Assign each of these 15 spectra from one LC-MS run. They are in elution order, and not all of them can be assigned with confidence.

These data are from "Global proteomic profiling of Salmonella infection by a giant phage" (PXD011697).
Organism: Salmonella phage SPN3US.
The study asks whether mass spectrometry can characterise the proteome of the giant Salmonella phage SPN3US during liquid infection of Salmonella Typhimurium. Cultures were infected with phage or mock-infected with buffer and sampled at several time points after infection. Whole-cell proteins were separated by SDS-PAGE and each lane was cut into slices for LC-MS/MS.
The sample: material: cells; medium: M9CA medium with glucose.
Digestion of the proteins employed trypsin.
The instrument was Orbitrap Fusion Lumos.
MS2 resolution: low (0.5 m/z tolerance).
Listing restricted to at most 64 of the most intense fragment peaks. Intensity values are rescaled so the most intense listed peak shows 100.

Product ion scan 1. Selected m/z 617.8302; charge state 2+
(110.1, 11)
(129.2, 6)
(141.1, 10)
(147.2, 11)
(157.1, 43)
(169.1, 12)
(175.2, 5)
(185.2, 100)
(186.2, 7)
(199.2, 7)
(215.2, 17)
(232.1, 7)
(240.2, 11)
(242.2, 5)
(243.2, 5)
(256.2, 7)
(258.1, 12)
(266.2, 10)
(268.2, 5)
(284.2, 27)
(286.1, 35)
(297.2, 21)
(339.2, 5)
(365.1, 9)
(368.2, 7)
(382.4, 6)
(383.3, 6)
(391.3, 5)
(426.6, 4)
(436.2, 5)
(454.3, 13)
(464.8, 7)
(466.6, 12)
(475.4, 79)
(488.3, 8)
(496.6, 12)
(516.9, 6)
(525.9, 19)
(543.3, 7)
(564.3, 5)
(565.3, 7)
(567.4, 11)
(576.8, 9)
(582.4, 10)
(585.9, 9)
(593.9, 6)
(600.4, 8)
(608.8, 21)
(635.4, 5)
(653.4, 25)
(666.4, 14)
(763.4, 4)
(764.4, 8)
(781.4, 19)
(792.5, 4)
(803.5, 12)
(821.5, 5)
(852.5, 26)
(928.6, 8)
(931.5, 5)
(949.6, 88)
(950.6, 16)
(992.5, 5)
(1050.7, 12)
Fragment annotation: 110.1 is imm(H), 129.2 is y(1)-18, 147.2 is y(1), 157.1 is a(2), 185.2 is b(2), 258.1 is a(3), 266.2 is y(2)-18, 268.2 is b(3)-18, 284.2 is y(2), 286.1 is b(3), 391.3 is y(7)(2+), 436.2 is b(5)-18, 454.3 is b(5) or y(4), 475.4 is y(9)(2+), 525.9 is y(10)(2+), 582.4 is y(5) or b(6), 608.8 is prec-18(2+), 635.4 is b(7)-18, 653.4 is y(6) or b(7), 764.4 is b(8)-17 or y(7)-17, 781.4 is y(7) or b(8), 852.5 is y(8) or b(9), 949.6 is y(9), 950.6 is y(9) M+1, 1050.7 is y(10)
Candidate sequences:
  [Delta:H(2)C(2)]-SATPAQAQAVHK, probable

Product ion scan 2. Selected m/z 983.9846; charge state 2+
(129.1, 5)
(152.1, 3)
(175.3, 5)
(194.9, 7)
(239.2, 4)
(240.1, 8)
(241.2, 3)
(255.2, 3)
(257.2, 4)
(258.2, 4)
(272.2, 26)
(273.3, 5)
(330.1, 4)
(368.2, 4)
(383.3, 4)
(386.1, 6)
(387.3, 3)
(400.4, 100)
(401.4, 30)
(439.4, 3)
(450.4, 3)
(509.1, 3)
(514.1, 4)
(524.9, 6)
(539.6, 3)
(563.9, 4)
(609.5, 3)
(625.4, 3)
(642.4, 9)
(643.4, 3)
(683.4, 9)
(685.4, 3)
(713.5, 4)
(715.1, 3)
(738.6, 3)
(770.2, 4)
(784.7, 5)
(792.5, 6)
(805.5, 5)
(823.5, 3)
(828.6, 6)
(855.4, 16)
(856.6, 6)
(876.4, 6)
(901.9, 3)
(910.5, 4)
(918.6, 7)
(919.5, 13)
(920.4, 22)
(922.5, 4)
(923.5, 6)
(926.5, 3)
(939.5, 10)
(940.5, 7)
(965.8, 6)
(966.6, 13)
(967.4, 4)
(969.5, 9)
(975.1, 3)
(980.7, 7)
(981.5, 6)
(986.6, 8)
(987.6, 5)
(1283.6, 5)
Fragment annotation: 239.2 is b(2)-18, 240.1 is b(2)-17, 257.2 is b(2), 368.2 is b(3)-18, 383.3 is y(3)-17, 386.1 is b(3), 400.4 is y(3), 401.4 is y(3) M+1, 625.4 is b(5)-17, 642.4 is b(5), 643.4 is b(5) M+1, 683.4 is y(6), 685.4 is a(6), 713.5 is b(6), 855.4 is y(16)(2+), 919.5 is y(17)(2+), 969.5 is b(9)-17, 980.7 is y(9), 986.6 is b(9), 987.6 is b(9) M+1, 1283.6 is b(12)
Candidate sequences:
  KQEQQAGSEPAEPADPRK at M+1, secure

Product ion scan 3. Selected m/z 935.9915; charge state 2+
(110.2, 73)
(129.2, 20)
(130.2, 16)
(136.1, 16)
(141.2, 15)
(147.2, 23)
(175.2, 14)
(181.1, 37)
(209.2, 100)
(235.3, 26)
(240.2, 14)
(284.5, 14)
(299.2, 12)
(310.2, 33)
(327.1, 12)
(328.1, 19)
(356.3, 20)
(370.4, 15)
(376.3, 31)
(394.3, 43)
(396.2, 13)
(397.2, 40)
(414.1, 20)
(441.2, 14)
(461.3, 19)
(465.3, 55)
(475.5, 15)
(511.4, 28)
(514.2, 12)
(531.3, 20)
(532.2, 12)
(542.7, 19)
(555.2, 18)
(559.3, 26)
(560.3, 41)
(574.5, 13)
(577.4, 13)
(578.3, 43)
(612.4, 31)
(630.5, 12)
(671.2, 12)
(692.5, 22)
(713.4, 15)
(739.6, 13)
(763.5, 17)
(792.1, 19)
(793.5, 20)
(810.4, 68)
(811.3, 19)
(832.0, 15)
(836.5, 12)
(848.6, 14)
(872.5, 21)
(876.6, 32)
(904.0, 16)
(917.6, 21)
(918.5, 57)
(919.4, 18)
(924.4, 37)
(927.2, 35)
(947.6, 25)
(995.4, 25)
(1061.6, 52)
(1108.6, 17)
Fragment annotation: 129.2 is y(1)-18, 136.1 is imm(Y), 147.2 is y(1), 181.1 is a(2), 209.2 is b(2), 310.2 is y(2), 376.3 is b(3)-18, 394.3 is b(3), 397.2 is y(3), 465.3 is b(4), 511.4 is y(4), 578.3 is b(5), 612.4 is y(5), 692.5 is b(6), 713.4 is y(6), 739.6 is y(14)(2+), 763.5 is b(7), 810.4 is y(7), 811.3 is y(7) M+1, 832.0 is y(15)(2+), 848.6 is a(8), 876.6 is b(8), 924.4 is y(8), 927.2 is prec-18(2+), 947.6 is b(9), 995.4 is y(9), 1061.6 is b(10), 1108.6 is y(10)
Candidate sequences:
  HAK[Carbamidomethyl]AINALANPTTNSYK, favoured

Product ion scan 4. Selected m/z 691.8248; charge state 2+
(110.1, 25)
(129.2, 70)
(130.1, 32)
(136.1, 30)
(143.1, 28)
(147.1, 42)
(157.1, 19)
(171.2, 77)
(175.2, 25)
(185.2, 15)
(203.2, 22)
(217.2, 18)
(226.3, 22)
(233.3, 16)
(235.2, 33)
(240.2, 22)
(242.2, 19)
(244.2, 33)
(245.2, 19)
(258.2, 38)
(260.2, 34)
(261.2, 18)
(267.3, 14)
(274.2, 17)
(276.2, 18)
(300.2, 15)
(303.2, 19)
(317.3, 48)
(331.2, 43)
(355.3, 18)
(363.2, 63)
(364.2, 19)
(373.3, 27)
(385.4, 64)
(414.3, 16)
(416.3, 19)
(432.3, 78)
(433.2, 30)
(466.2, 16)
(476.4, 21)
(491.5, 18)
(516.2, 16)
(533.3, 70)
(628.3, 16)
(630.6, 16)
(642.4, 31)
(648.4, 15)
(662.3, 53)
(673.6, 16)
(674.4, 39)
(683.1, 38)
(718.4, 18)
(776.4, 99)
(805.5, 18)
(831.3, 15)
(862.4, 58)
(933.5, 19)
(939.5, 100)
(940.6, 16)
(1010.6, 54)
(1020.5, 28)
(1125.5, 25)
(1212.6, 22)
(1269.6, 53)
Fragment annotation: 129.2 is y(1)-18, 136.1 is imm(Y), 143.1 is a(2), 147.1 is y(1), 171.2 is b(2), 240.2 is b(3)-18, 258.2 is b(3), 276.2 is y(2), 355.3 is b(4)-18, 363.2 is y(3), 364.2 is y(3) M+1, 373.3 is b(4), 416.3 is a(5), 476.4 is y(4), 516.2 is y(5)-17, 533.3 is y(5), 662.3 is y(6), 683.1 is prec-18(2+), 776.4 is y(7), 939.5 is y(8), 940.6 is y(8) M+1, 1010.6 is y(9), 1020.5 is b(10), 1125.5 is y(10), 1212.6 is y(11), 1269.6 is y(12)
Candidate sequences:
  IGSDAYNQ[Deamidated]GLSEK, probable
  IGSDAYN[Deamidated]QGLSEK, outside chance
These differ only in where the modification sits.

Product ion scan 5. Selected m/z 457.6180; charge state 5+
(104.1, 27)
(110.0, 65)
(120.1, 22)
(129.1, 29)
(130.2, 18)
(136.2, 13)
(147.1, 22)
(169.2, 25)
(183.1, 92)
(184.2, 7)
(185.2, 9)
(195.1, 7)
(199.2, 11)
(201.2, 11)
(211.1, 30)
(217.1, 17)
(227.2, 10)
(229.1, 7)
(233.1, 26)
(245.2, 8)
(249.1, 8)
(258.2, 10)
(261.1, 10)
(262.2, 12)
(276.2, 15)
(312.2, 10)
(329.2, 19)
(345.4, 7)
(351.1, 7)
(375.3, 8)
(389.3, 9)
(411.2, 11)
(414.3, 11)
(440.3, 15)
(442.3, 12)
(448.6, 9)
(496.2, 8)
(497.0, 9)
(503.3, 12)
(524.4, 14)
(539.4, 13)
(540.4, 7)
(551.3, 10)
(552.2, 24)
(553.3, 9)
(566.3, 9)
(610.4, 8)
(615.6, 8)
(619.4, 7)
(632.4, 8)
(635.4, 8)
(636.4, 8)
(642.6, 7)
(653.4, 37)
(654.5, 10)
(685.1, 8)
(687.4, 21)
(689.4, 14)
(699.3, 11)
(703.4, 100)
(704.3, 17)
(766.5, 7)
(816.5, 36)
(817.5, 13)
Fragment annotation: 104.1 is imm(M), 110.0 is imm(H), 120.1 is imm(F), 129.1 is y(1)-18, 136.2 is imm(Y), 147.1 is y(1), 195.1 is y(3)(2+), 217.1 is a(2), 227.2 is b(2)-18, 245.2 is b(2), 258.2 is y(2)-18, 276.2 is y(2), 345.4 is y(5)(2+), 389.3 is y(3), 552.2 is y(4), 553.3 is y(4) M+1, 566.3 is y(10)(2+), 642.6 is y(16)(3+), 689.4 is y(5), 699.3 is y(12)(2+)
Candidate sequences:
  IMNDEHFQHGGTNIHYLEK at M+1, secure

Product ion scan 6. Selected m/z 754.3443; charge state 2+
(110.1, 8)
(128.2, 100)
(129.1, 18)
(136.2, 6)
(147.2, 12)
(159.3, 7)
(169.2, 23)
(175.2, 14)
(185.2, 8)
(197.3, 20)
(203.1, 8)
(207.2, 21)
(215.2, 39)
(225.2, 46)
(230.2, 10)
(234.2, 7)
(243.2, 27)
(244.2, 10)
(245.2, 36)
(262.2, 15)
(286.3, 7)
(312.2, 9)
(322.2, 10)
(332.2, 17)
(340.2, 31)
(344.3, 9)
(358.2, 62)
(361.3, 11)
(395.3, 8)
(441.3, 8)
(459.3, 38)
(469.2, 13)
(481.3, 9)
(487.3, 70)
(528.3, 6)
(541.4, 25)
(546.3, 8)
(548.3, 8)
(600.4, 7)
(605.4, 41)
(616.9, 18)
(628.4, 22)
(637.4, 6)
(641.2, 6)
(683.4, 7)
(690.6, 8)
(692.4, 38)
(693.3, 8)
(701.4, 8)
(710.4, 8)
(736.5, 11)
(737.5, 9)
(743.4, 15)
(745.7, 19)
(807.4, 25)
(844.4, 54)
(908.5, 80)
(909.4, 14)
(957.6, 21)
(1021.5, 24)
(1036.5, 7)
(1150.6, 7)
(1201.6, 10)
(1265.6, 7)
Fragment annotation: 128.2 is a(1), 147.2 is y(1), 215.2 is a(2), 225.2 is b(2)-18, 243.2 is b(2), 245.2 is y(2)-17, 262.2 is y(2), 340.2 is b(3)-18, 358.2 is b(3), 361.3 is y(3), 395.3 is y(7)-18(2+), 459.3 is a(4), 469.2 is b(4)-18, 487.3 is b(4), 600.4 is b(5), 605.4 is y(5), 683.4 is b(6)-18, 692.4 is y(6), 693.3 is y(6) M+1, 701.4 is b(6), 745.7 is prec-18(2+), 807.4 is y(7), 908.5 is y(8), 909.4 is y(8) M+1, 1021.5 is y(9), 1150.6 is y(10), 1265.6 is y(11)
Candidate sequences:
  [Acetyl]-LSDEITDSPM[Oxidation]VDK, probable

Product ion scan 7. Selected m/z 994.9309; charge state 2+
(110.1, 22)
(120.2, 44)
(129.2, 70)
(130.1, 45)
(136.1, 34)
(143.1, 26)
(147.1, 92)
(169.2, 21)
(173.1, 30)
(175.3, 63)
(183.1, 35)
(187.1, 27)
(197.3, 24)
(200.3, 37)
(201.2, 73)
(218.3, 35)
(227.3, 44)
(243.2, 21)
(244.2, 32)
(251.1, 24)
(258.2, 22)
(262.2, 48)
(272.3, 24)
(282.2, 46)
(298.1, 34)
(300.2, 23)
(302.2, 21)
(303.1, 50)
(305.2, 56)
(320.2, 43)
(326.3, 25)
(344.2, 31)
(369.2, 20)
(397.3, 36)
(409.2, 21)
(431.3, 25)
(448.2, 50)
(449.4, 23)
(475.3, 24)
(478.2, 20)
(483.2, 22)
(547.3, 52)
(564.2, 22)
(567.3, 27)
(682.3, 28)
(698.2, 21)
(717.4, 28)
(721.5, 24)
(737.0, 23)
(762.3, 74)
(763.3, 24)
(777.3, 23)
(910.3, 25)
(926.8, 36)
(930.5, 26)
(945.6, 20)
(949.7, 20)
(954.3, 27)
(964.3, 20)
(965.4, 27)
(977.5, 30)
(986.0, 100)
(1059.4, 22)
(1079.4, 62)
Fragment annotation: 120.2 is imm(F), 147.1 is y(1), 218.3 is y(2), 302.2 is b(2)-18, 305.2 is y(3), 320.2 is b(2), 567.3 is y(5), 682.3 is y(6), 762.3 is b(6), 763.3 is b(6) M+1, 910.3 is y(8), 964.3 is b(8), 986.0 is prec-18(2+), 1079.4 is b(9)
Candidate sequences:
  YRPETDMADLDN[Deamidated]FDSAK, secure

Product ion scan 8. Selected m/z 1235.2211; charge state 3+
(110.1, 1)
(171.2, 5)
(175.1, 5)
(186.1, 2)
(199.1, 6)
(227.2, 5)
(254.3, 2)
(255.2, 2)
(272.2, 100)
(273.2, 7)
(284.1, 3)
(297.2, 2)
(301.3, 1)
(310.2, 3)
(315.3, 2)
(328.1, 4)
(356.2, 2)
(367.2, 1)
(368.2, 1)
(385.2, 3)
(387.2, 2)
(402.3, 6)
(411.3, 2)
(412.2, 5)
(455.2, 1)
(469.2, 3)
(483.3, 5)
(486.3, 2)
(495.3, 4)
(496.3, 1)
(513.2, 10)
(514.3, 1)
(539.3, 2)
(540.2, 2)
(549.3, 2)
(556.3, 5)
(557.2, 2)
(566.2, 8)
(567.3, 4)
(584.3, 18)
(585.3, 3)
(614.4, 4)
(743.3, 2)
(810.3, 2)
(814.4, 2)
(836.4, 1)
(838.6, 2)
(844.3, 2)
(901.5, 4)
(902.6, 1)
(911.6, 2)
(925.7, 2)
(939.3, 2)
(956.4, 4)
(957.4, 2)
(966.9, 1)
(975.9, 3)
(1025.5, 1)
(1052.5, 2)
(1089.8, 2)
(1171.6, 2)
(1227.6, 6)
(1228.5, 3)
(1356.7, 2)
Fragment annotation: 272.2 is b(5)(2+), 385.2 is b(3), 495.3 is y(4), 496.3 is y(4) M+1, 614.4 is b(6), 1052.5 is b(9), 1227.6 is b(21)(2+)
Candidate sequences:
  QQQSAAC[Carbamidomethyl]FMTGDETC[Carbamidomethyl]M[Oxidation]TFIDDAVRLASRQYGK at M+2, outside chance
  QQQSAAC[Carbamidomethyl]FM[Oxidation]TGDETC[Carbamidomethyl]MTFIDDAVRLASRQYGK at M+2, outside chance
These differ only in where the modification sits.

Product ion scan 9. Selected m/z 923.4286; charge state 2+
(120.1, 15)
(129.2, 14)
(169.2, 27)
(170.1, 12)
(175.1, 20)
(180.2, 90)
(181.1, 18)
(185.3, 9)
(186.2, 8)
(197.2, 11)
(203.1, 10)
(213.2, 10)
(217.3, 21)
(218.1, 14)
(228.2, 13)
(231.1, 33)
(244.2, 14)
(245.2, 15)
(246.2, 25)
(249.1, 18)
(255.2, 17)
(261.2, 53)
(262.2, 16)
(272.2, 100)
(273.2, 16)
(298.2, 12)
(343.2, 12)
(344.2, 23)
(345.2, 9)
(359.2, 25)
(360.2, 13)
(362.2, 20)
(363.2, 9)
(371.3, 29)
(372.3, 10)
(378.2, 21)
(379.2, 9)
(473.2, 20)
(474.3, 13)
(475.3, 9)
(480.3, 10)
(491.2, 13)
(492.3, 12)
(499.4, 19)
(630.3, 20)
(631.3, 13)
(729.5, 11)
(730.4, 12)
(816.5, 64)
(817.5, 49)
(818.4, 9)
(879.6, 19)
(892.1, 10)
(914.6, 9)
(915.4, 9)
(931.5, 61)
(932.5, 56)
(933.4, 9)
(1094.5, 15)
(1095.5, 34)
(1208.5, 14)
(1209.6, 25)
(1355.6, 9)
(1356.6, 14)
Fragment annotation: 120.1 is imm(F), 175.1 is y(1), 255.2 is y(2)-17, 261.2 is b(2), 272.2 is y(2), 344.2 is b(3)-18, 362.2 is b(3), 371.3 is y(3), 372.3 is y(3) M+1, 473.2 is b(4)-18, 491.2 is b(4), 499.4 is y(4), 630.3 is y(5), 729.5 is y(6), 816.5 is y(7), 914.6 is prec-18(2+), 931.5 is y(8), 1094.5 is y(9), 1208.5 is y(10), 1355.6 is y(11)
Candidate sequences:
  LM[Oxidation]TEFNYN[Deamidated]SVMQVPR, favoured
  LM[Oxidation]TEFNYNSVMQ[Deamidated]VPR, outside chance
These differ only in where the modification sits.

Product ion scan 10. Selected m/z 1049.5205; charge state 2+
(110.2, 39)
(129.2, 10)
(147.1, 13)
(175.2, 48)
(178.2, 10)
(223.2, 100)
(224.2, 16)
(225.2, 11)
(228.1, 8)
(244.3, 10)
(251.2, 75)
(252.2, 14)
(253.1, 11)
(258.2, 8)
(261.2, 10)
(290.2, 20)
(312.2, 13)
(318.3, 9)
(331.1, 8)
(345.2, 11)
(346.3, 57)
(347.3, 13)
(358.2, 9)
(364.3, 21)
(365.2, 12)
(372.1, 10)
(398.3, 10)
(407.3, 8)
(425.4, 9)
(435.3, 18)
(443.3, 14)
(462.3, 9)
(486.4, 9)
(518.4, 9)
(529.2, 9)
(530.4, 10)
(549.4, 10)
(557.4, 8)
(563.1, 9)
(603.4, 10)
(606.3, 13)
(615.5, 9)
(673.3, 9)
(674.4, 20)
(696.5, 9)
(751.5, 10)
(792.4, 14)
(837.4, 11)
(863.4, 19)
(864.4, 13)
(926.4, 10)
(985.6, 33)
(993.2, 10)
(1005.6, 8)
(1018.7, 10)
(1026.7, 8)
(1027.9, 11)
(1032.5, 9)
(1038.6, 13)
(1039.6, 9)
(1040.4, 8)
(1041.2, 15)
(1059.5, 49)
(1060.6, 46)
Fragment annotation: 175.2 is y(1), 223.2 is a(2), 251.2 is b(2), 312.2 is y(2), 346.3 is b(3)-18, 364.3 is b(3), 407.3 is a(4), 435.3 is b(4), 443.3 is y(3), 530.4 is y(9)(2+), 549.4 is b(5), 606.3 is y(4), 696.5 is b(6), 792.4 is y(6), 863.4 is y(7), 864.4 is y(7) M+1, 1038.6 is b(9), 1039.6 is b(9) M+1, 1059.5 is y(9)
Candidate sequences:
  HILANFDNLPVAGEYMHR at M+1, secure

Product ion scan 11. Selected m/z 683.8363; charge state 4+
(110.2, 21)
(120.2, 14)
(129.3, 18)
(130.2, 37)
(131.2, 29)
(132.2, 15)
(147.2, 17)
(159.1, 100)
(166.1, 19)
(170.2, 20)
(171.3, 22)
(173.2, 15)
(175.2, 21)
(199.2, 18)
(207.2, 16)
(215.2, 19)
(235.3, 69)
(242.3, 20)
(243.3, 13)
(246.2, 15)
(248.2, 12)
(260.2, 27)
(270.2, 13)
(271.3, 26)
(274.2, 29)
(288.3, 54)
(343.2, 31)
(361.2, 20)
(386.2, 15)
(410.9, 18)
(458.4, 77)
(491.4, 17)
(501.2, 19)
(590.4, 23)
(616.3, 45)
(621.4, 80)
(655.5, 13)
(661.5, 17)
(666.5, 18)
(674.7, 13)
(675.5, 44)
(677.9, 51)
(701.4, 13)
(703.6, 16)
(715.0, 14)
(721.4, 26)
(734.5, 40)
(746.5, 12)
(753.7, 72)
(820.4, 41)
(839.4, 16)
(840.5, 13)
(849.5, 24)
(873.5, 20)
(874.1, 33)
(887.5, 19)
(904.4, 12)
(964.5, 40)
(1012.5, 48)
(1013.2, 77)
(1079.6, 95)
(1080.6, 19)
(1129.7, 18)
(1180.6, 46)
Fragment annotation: 110.2 is imm(H), 147.2 is y(1), 159.1 is imm(W), 246.2 is a(2) or y(4)(2+), 274.2 is b(2), 343.2 is b(3)-18, 361.2 is b(3), 386.2 is y(3)-18, 491.4 is y(4), 590.4 is y(5), 661.5 is b(11)(2+), 675.5 is y(17)(3+), 703.6 is y(6), 721.4 is y(18)(3+), 753.7 is y(19)(3+), 820.4 is y(21)(3+), 964.5 is y(16)(2+), 1012.5 is y(17)(2+), 1129.7 is y(19)(2+)
Candidate sequences:
  IC[Carbamidomethyl]SIPHPSYHEEQLAEHIVSWAK at M+1, probable
  IC[Carbamidomethyl]SIPHPSYHEEQ[Deamidated]LAEHIVSWAK, outside chance
A deamidated peptide is hard to tell from a heavier isotope of the unmodified one.

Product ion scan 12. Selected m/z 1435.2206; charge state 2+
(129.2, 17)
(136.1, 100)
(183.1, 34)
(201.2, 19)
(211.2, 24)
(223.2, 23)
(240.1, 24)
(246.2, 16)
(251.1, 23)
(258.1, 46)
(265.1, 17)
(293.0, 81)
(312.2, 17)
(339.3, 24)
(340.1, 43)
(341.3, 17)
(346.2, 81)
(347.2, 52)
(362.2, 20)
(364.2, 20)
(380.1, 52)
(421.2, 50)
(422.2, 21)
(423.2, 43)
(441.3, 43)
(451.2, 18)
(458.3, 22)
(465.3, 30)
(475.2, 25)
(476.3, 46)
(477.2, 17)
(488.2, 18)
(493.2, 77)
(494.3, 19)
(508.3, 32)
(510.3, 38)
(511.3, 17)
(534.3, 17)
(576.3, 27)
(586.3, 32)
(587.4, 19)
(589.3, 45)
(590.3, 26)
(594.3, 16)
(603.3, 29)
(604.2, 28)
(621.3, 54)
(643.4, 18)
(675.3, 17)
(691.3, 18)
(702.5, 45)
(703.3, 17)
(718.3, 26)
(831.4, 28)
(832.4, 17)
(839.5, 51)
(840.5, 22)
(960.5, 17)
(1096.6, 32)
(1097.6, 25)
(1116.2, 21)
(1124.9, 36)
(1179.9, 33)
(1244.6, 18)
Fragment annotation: 129.2 is y(1)-18, 136.1 is imm(Y), 183.1 is b(2)-18, 201.2 is b(2), 246.2 is y(2), 346.2 is b(3)-18, 347.2 is y(3), 364.2 is b(3), 458.3 is y(4)-18, 475.2 is b(4)-18, 476.3 is y(4), 477.2 is y(4) M+1, 493.2 is b(4), 494.3 is b(4) M+1, 589.3 is y(5), 603.3 is b(5)-18, 621.3 is b(5), 702.5 is y(6), 703.3 is y(6) M+1, 718.3 is b(6), 831.4 is b(7), 832.4 is b(7) M+1, 839.5 is y(7), 840.5 is y(7) M+1, 960.5 is b(8), 1096.6 is y(10), 1097.6 is y(10) M+1, 1124.9 is y(20)(2+)
Candidate sequences:
  LSYEQPIETYSTNVM[Oxidation]GTVHLLETVK at M+1, secure

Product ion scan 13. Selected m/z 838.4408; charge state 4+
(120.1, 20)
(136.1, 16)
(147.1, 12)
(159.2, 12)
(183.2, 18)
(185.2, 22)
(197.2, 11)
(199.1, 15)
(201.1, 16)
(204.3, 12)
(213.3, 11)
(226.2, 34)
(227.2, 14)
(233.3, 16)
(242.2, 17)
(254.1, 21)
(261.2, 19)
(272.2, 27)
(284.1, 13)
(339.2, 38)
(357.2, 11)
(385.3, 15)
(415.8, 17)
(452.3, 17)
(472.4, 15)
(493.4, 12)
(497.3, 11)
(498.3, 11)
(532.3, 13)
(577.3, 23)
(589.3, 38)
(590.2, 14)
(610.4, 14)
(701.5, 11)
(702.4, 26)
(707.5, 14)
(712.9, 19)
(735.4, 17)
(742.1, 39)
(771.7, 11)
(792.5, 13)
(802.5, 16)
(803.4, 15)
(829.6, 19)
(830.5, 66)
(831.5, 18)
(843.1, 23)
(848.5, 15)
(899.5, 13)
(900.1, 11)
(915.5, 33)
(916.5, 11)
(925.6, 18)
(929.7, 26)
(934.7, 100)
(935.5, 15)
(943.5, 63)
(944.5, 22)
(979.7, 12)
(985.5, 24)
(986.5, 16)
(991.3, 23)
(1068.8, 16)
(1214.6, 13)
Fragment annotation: 120.1 is imm(F), 147.1 is y(1), 159.2 is imm(W), 204.3 is y(2), 254.1 is b(2)-18, 272.2 is b(2), 415.8 is b(7)(2+), 472.4 is b(8)(2+), 493.4 is y(9)(2+), 577.3 is y(5), 589.3 is b(5), 590.2 is b(5) M+1, 702.4 is b(6), 735.4 is y(7), 742.1 is y(20)(3+) or y(13)(2+), 792.5 is y(14)(2+), 802.5 is a(7), 830.5 is b(7), 843.1 is y(15)(2+), 848.5 is y(8), 899.5 is y(16)(2+), 915.5 is a(8) or y(25)-18(3+), 934.7 is b(17)(2+), 943.5 is b(8), 944.5 is b(8) M+1, 985.5 is y(9), 986.5 is y(9) M+1, 1068.8 is y(19)(2+), 1214.6 is b(11)
Candidate sequences:
  DRSTELQLPSSPQLITTPTLWHLGTPFEGK at M+1, secure

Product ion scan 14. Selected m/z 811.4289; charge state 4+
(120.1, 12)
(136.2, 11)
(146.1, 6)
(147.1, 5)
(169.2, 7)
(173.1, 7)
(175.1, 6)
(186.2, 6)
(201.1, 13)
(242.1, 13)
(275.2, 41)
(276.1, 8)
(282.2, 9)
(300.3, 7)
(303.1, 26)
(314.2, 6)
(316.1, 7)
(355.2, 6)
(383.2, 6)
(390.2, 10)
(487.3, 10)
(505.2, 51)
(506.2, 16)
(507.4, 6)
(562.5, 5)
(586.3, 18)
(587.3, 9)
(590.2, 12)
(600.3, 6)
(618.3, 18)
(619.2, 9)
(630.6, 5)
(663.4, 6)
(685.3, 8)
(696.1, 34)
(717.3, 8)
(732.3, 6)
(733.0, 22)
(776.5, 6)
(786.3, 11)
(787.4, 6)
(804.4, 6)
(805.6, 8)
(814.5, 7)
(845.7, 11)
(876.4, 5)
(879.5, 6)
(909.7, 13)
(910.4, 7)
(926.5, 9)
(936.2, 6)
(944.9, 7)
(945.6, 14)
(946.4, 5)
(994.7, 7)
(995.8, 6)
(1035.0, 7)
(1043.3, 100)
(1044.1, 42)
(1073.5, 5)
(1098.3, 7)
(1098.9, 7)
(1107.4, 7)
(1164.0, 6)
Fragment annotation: 120.1 is imm(F), 175.1 is y(1), 275.2 is a(2), 303.1 is b(2), 390.2 is b(3), 487.3 is b(4)-18, 505.2 is b(4), 506.2 is b(4) M+1, 586.3 is y(5), 587.3 is y(5) M+1, 590.2 is a(5), 600.3 is b(5)-18, 618.3 is b(5), 619.2 is b(5) M+1, 685.3 is y(6), 696.1 is y(20)(3+), 717.3 is b(6), 786.3 is b(7)-18, 787.4 is b(7)-18 M+1, 804.4 is b(7), 845.7 is y(15)(2+), 909.7 is y(17)(2+), 926.5 is y(8), 994.7 is y(19)(2+), 1043.3 is y(20)(2+), 1073.5 is y(9)
Candidate sequences:
  [Delta:H(2)C(2)]-EFSDIVSLLQPVAGAHSAIAHFLQVPNAER, probable

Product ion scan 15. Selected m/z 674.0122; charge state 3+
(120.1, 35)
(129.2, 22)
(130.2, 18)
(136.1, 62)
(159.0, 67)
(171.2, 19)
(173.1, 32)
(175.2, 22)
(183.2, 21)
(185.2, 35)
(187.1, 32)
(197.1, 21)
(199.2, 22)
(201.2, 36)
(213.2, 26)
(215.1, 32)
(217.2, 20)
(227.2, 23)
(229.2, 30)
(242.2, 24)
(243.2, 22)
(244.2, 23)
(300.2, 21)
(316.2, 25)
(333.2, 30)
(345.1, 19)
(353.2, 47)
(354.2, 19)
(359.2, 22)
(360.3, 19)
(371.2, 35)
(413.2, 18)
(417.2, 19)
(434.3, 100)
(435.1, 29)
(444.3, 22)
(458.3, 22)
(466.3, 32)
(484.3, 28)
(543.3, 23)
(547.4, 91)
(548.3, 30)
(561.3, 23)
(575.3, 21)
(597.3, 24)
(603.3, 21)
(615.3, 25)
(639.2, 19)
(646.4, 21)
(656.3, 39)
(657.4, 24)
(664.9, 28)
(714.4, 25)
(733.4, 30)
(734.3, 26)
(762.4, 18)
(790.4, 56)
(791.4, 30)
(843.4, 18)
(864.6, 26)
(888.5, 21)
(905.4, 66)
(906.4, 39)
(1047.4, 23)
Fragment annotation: 159.0 is imm(W), 175.2 is y(1), 215.1 is a(2), 316.2 is y(3)-17, 333.2 is y(3), 353.2 is b(3)-18, 371.2 is b(3), 417.2 is y(4)-17, 434.3 is y(4), 435.1 is y(4) M+1, 466.3 is b(4)-18, 484.3 is b(4), 547.4 is y(5), 548.3 is y(5) M+1, 597.3 is b(5)-18, 615.3 is b(5), 714.4 is b(6), 733.4 is y(6), 790.4 is y(7), 791.4 is y(7) M+1, 843.4 is b(7), 905.4 is y(8), 906.4 is y(8) M+1
Candidate sequences:
  ELQLMVEASLDGWLTTGR at M+1, secure